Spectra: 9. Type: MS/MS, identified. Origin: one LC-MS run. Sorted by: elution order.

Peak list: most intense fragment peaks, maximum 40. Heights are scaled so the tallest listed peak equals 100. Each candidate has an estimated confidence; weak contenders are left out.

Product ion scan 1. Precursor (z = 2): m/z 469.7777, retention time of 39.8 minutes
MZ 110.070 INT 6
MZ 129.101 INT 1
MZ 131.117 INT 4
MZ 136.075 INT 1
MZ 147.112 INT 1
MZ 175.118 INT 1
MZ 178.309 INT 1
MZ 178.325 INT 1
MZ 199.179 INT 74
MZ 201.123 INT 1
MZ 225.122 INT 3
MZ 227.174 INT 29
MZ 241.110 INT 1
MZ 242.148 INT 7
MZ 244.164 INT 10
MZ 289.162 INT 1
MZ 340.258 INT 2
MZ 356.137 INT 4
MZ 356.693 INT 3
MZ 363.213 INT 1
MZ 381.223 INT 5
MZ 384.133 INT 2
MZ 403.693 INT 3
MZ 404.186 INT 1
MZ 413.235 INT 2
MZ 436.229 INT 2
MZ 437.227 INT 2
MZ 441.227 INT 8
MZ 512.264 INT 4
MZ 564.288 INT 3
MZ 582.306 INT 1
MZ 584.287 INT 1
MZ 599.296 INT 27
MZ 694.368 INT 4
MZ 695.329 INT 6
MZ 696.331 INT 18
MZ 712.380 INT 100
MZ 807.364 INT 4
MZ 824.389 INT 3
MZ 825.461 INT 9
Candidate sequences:
  LILSMHPK: confident, 99%
Chemical formula: C43H75N11O10S; Monoisotopic mass: 937.5419 Da; Precursor error: -1.1 ppm; Share of listed intensity explained: 79%; Backbone bonds with an ion: 7 of 7
Identified fragments:
712.380  y6
199.179  a2
227.174  b2
599.296  y5
244.164  y2
825.461  y7
110.070  H immonium
381.223  y3
356.137  SMH internal
512.264  y4
694.368  y6-H2O
356.693  y6²⁺
413.235  y7²⁺
340.258  b3
129.101  y1-H2O
363.213  y3-H2O
147.112  y1
201.123  LS internal

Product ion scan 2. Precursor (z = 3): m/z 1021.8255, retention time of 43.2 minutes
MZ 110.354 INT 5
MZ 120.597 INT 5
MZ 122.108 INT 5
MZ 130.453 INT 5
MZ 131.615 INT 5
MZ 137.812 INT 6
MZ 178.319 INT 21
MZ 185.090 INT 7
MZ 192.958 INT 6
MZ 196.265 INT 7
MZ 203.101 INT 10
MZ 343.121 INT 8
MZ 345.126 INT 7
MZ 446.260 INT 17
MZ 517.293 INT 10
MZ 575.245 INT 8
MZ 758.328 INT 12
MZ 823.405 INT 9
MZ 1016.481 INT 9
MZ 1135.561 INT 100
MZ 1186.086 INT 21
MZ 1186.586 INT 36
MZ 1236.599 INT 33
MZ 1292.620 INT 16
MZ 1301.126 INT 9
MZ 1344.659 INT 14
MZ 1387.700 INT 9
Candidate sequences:
  TTSSSQTTPSAQQLTGYHQHLYEAPTTK: probable, 90%
Chemical formula: C131H203N37O48; Monoisotopic mass: 3062.4581 Da; Precursor error: -1.1 ppm; Share of listed intensity explained: 63%; Backbone bonds with an ion: 8 of 27
Identified fragments:
1135.561  y20²⁺
1186.586  y21²⁺+i
1236.599  y22²⁺
1186.086  y21²⁺
446.260  y4
203.101  b2
517.293  y5
823.405  y14²⁺
1387.700  y25²⁺
185.090  b2-H2O

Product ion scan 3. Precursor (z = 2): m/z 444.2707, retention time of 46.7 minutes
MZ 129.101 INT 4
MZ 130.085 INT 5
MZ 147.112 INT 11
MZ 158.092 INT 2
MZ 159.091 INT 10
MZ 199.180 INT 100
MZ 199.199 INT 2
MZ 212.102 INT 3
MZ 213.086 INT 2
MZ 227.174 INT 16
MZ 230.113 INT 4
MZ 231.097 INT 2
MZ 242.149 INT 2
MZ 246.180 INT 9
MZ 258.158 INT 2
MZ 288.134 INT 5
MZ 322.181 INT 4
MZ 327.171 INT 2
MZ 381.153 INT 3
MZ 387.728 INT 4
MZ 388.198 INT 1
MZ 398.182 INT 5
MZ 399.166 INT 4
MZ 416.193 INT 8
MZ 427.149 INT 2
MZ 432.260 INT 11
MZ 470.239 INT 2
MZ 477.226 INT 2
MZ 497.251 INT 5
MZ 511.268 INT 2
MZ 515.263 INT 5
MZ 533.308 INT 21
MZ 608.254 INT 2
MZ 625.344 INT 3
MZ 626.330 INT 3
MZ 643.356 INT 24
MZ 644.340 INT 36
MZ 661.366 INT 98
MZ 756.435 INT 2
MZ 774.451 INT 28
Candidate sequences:
  LIQTWVK: confident, 99%
Chemical formula: C43H70N10O10; Monoisotopic mass: 886.5276 Da; Precursor error: -0.9 ppm; Share of listed intensity explained: 91%; Backbone bonds with an ion: 6 of 6
Identified fragments:
199.180  a2
661.366  y5
644.340  y5-NH3
774.451  y6
643.356  y5-H2O
533.308  y4
227.174  b2
147.112  y1
432.260  y3
159.091  W immonium
246.180  y2
416.193  QTW internal
515.263  QTWV internal
288.134  TW internal
130.085  y1-NH3
398.182  QTW-H2O internal
230.113  QT internal
322.181  y5-H2O²⁺
129.101  y1-H2O
387.728  y6²⁺
212.102  QT-H2O internal
242.149  IQ internal
756.435  y6-H2O

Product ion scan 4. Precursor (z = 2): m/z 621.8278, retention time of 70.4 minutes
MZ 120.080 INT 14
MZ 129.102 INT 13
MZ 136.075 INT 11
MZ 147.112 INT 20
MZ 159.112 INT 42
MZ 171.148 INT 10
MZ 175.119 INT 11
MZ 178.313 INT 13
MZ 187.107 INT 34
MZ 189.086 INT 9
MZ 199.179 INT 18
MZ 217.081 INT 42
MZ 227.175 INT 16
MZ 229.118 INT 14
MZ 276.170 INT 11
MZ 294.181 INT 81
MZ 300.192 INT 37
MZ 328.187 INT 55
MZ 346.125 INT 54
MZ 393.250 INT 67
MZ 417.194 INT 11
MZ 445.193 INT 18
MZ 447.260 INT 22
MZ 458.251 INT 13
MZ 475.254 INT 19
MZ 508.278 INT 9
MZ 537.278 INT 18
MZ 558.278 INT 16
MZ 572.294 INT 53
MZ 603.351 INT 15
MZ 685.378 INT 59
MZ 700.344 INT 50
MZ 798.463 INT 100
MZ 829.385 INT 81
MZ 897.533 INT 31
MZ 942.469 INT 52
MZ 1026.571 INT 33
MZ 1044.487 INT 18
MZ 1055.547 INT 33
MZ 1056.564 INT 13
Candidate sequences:
  TDEVLINWRP: confident, 99%
Chemical formula: C56H87N15O17; Monoisotopic mass: 1241.6404 Da; Precursor error: +0.5 ppm; Share of listed intensity explained: 34%; Backbone bonds with an ion: 6 of 9; From protein: N(6)-L-threonylcarbamoyladenine synthase (FGENESH: predicted gene_5.292, A0A0K3CI45)
Identified fragments:
798.463  y6
685.378  y5
346.125  b3
572.294  y4
217.081  b2
1026.571  y8
897.533  y7
445.193  b4
558.278  b5
458.251  y3
189.086  a2

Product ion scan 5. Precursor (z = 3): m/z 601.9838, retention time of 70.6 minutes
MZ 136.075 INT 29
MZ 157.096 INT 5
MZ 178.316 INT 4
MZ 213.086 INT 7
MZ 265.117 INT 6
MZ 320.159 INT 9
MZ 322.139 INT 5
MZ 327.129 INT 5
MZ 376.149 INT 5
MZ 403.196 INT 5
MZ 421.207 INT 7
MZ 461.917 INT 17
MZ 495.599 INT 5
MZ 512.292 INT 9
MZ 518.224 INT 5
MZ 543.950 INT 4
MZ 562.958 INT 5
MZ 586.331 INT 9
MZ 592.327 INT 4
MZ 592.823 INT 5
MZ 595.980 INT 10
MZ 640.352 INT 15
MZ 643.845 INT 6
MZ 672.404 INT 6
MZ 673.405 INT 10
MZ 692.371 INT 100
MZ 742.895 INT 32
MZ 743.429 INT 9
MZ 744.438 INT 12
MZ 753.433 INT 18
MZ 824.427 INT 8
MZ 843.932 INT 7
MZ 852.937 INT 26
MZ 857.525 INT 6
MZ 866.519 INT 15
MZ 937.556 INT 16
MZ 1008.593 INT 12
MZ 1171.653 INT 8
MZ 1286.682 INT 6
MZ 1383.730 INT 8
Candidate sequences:
  VGYTPDYAALLQHVTR: confident, 99%
Chemical formula: C82H126N22O24; Monoisotopic mass: 1802.9315 Da; Precursor error: -1.1 ppm; Share of listed intensity explained: 82%; Backbone bonds with an ion: 12 of 15
Identified fragments:
692.371  y12²⁺
742.895  y13²⁺
136.075  Y immonium
852.937  y15²⁺
753.433  y6
937.556  y8
866.519  y7
640.352  y5
1008.593  y9
595.980  parent-H2O³⁺
586.331  y10²⁺
512.292  y4
320.159  b3
824.427  y14²⁺
1383.730  y12
1171.653  y10
421.207  b4
843.932  y15-H2O²⁺
213.086  PD internal
1286.682  y11
643.845  y11²⁺
265.117  YT internal
322.139  GYT internal
157.096  b2
376.149  PDY internal
403.196  b4-H2O
495.599  y13³⁺
518.224  PDYAA internal

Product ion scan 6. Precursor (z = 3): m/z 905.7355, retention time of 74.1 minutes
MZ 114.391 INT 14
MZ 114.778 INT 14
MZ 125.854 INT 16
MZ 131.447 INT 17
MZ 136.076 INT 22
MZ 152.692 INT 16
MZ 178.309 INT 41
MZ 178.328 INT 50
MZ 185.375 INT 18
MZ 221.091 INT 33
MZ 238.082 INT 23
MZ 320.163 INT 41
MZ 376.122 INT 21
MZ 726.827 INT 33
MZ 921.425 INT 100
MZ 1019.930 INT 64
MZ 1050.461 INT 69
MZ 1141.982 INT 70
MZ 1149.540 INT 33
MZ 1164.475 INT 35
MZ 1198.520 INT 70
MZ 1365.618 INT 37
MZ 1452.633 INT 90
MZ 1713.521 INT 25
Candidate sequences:
  YGVLDEC[Nethylmaleimide]TSAVSTDVEGSMYQHAK: probable, 90%
Chemical formula: C115H175N29O43S2; Monoisotopic mass: 2714.1840 Da; Precursor error: +0.2 ppm; Share of listed intensity explained: 73%; Backbone bonds with an ion: 10 of 23
Identified fragments:
921.425  y8
1452.633  y13
1141.982  y20²⁺
1198.520  y21²⁺
1050.461  y9
1019.930  y18²⁺
320.163  b3
1365.618  y12
1164.475  b10
1149.540  y10
726.827  y13²⁺
221.091  b2
136.076  Y immonium

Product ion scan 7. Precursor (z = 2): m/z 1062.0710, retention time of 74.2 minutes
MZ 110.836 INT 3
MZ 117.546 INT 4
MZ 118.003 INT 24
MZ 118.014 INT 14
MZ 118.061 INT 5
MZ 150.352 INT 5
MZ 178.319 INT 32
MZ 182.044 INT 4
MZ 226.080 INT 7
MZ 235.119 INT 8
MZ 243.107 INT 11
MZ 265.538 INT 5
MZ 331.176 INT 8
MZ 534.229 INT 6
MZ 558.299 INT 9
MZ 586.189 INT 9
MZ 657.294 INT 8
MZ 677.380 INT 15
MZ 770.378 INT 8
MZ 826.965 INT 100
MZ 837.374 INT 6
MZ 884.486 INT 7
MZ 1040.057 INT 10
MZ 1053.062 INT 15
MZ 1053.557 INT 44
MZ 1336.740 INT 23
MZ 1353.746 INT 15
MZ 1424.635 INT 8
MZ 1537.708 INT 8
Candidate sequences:
  NQIDWIPLSVGSVRPTQGR: probable, 90%
Chemical formula: C93H151N29O28; Monoisotopic mass: 2122.1283 Da; Precursor error: -0.4 ppm; Share of listed intensity explained: 62%; Backbone bonds with an ion: 6 of 18
Identified fragments:
826.965  y15²⁺
1053.557  parent-NH3²⁺
1336.740  y13-NH3
1353.746  y13
677.380  y13²⁺
1053.062  parent-H2O²⁺
243.107  b2
558.299  y5
770.378  b6
657.294  b5
884.486  y16²⁺
226.080  b2-NH3

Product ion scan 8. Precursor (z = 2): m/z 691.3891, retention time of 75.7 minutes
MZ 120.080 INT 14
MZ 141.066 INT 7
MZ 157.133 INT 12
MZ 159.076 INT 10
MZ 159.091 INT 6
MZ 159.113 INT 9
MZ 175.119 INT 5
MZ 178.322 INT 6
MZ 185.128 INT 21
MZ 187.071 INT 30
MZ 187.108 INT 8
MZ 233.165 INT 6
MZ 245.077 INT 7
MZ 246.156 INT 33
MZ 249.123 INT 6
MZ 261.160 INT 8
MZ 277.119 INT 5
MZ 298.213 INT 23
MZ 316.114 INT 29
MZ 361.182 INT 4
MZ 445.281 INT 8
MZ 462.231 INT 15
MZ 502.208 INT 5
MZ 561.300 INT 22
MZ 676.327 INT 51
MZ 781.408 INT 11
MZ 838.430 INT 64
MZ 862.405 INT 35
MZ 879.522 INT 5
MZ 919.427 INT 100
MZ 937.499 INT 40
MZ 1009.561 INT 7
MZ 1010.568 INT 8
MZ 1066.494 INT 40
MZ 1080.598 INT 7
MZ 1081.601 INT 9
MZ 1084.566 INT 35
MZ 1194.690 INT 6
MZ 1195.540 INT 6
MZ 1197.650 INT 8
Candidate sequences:
  ALLFVGGTYDVVK: probable, 90%
Chemical formula: C66H104N14O18; Monoisotopic mass: 1380.7653 Da; Precursor error: -1.2 ppm; Share of listed intensity explained: 32%; Backbone bonds with an ion: 5 of 12
Identified fragments:
838.430  y8
937.499  y9
1084.566  y10
298.213  b3
185.128  b2
120.080  F immonium
157.133  a2
781.408  y7
1197.650  y11
445.281  b4

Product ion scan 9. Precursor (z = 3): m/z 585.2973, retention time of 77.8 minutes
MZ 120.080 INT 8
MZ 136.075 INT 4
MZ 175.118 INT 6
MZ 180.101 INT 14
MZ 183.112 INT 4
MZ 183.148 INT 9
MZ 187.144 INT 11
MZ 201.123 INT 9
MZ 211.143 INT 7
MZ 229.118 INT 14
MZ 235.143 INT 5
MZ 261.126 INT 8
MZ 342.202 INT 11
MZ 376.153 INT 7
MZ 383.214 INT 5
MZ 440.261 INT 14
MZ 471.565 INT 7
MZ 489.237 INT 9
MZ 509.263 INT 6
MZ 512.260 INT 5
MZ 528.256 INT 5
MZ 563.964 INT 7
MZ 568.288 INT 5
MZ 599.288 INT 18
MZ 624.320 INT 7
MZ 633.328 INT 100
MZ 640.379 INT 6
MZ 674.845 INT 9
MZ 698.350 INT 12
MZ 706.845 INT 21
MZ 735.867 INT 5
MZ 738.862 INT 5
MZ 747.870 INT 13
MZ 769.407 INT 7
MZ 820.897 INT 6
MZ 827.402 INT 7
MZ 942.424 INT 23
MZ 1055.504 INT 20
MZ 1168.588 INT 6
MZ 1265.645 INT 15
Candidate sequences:
  LDIM[Oxidation]PLLDEVSEHAR: confident, 99%
Chemical formula: C75H124N20O26S; Monoisotopic mass: 1752.8716 Da; Precursor error: -0.9 ppm; Share of listed intensity explained: 78%; Backbone bonds with an ion: 13 of 14
Identified fragments:
633.328  y11²⁺
942.424  y8
706.845  y12²⁺
1055.504  y9
599.288  y5
1265.645  y11
229.118  b2
698.350  y6
342.202  b3
183.148  PL-CO internal
201.123  a2
489.237  b4
674.845  y12-CH4SO²⁺
261.126  IM[Oxidation] internal
211.143  PL internal
827.402  y7
563.964  parent-CH4SO³⁺
376.153  DIM[Oxidation] internal
471.565  y12³⁺
624.320  y11-H2O²⁺
1168.588  y10
509.263  y13³⁺
175.118  y1
820.897  y14²⁺
383.214  y3
528.256  y9²⁺
512.260  y4

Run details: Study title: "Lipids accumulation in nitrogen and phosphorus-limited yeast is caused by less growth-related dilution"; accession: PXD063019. Organisms in this study: Yarrowia lipolytica and Rhodotorula toruloides. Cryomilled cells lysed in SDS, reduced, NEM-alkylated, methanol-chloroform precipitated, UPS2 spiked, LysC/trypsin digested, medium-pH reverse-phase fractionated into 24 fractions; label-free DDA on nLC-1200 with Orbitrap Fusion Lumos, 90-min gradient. Conditions of this sample: strain: IFO0880; material: cells; method: label-free data-dependent acquisition, Orbitrap Fusion Lumos. Proteins were subjected to digestion with trypsin. MS2 fragmentation method: HCD.